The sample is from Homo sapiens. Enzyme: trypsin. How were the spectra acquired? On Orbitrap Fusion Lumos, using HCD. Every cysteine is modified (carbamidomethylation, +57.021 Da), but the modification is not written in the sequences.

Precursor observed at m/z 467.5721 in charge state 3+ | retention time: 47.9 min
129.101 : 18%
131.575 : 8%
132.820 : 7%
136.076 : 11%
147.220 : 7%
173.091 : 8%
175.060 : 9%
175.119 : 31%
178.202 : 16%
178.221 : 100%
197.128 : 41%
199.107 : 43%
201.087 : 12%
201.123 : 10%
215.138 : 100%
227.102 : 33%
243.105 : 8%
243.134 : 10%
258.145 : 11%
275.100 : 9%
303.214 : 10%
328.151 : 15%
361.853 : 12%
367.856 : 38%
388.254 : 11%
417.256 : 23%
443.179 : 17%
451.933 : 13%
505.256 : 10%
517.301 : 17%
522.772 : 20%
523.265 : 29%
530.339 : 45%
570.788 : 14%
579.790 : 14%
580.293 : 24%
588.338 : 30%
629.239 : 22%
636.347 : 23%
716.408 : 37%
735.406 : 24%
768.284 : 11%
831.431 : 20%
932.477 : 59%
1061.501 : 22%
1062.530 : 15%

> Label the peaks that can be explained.
y1+ +R at 175.119, y2+ +K(+114.04) at 417.256, y3+ +L at 530.339, y5+ +AD at 716.408, y6+ +D at 831.431, y7+ +T at 932.477, y9++ +PE at 579.790, b2+ +EL at 243.134, y9-H2O++ at 570.788, a2+ at 215.138, int(PET) at 328.151, int(PETD) at 443.179, int(PETDAD) at 629.239

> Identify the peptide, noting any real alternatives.
- ELPETDADLK(+114.04)R (almost certain, 99%)

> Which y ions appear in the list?
y1, y2, y3, y5, y6, y7 and y9.